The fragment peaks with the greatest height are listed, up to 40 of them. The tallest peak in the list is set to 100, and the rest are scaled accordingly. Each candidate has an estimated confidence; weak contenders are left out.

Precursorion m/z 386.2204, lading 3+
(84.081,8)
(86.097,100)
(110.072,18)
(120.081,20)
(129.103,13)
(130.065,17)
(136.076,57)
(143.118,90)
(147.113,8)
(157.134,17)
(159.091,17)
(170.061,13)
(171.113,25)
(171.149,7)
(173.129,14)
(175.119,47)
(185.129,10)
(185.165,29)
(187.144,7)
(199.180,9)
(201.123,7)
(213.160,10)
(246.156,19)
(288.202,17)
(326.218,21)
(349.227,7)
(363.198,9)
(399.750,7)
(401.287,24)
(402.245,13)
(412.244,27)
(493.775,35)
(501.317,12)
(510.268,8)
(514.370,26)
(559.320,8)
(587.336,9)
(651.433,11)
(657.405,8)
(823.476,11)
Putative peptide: AVYGDHLLLR (confidence 99%)
Formula: C53H85N15O14
Precursor error: -0.6 ppm
Share of listed intensity explained: 62%
Bond coverage: 7 of 9
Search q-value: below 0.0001
Protein match: HD Cas3-type domain-containing protein (FRAAL0452, Q0RTH1)
Species: Frankia alni
Residues whose order the peaks leave open: A1-V2, G4-D5
Peak labels: imm L/I at 86.10, imm H at 110.07, imm Y at 136.08, a2 at 143.12, b2 at 171.11, y1 at 175.12, y2 at 288.20, y5^2 at 326.22, y3 at 401.29, y7^2 at 412.24, y8^2 at 493.78, y4 at 514.37, y5 at 651.43, y7 at 823.48

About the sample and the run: Source organism: Frankia alni ACN14a. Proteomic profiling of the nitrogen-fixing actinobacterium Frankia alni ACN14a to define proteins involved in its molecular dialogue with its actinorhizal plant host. Recorded for this sample: strain: ACN14a. Protein digestion was performed with trypsin. MS used: Q Exactive.